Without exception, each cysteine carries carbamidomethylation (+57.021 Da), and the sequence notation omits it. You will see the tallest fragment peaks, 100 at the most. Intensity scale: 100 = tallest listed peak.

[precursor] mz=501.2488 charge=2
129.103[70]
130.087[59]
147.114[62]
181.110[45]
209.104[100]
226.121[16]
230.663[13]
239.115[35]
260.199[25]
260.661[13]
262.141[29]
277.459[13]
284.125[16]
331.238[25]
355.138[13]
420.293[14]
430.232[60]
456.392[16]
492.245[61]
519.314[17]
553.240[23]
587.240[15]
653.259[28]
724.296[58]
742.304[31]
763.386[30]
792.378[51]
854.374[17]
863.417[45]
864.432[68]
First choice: HTEDSTALK - 99%
Modifications: none; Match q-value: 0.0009; Neutral mass: 1000.483 Da; Order taken from the database: E3-D4, S5-T6
Marked peaks: y1-18 129.103, y1-17 130.087, y1 147.114, b2 239.115, y2 260.199, y3 331.238, precursor-18^2 492.245, y5 519.314, b6-18 653.259, b7-18 724.296, b7 742.304, y7 763.386, y8 864.432

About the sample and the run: Taxonomy: Trichoplusia ni. Complexes overexpressed in High Five cells, purified by HisTrap and size-exclusion chromatography; in-solution urea denaturation, DTT/IAA, digestion with trypsin, LysC or AspN (semi-specific N-terminal search); Orbitrap Exploris 480. Sample details: strain: High Five cells; material: purified recombinant human UBR4/KCMF1/CALM1 complex with copurified insect proteins; extract: HisTrap affinity and size-exclusion purification. The digesting enzyme was trypsin. Precursors were fragmented using HCD; instrument: Orbitrap Exploris 480.